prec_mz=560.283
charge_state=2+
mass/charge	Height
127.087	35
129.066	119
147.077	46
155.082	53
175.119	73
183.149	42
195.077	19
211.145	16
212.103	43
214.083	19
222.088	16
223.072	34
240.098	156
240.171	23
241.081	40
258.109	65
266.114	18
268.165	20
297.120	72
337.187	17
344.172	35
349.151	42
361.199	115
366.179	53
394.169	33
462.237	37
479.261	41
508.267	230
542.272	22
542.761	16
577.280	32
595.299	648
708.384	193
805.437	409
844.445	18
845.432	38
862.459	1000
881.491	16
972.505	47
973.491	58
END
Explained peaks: 175.12 -> y1, 361.20 -> y2, 508.27 -> y3, 595.30 -> y4, 708.38 -> y5, 805.44 -> y6, 862.46 -> y7, 258.11 -> b2, 344.17 -> y2-NH3, 844.45 -> y7-H2O, 845.43 -> y7-NH3, 972.51 -> y8-H2O, 973.49 -> y8-NH3, 240.10 -> b2-H2O, 241.08 -> b2-NH3, 297.12 -> b3-H2O, 394.17 -> b4-H2O, 127.09 -> int GP-CO, 155.08 -> int GP, 183.15 -> int PL-CO, 211.15 -> int PL, 268.17 -> int GPL
Interpretation: EQGPLSFWR
Probability correct: 99%
Lower-ranked matches: -
Formula: C52H74N14O14
Calculated mass: 1118.5509 Da
Matched intensity: 85%
Bonds covered: 7 of 8
Neutral mass: 1118.551 Da
Stretches of unproven order: E1-Q2

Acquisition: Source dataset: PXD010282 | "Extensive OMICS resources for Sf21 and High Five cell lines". The study's record names Spodoptera frugiperda and Trichoplusia ni. The protein sample was treated with trypsin for digestion. Fragment m/z values are singly charged equivalents where a charge could be assigned, and as recorded otherwise.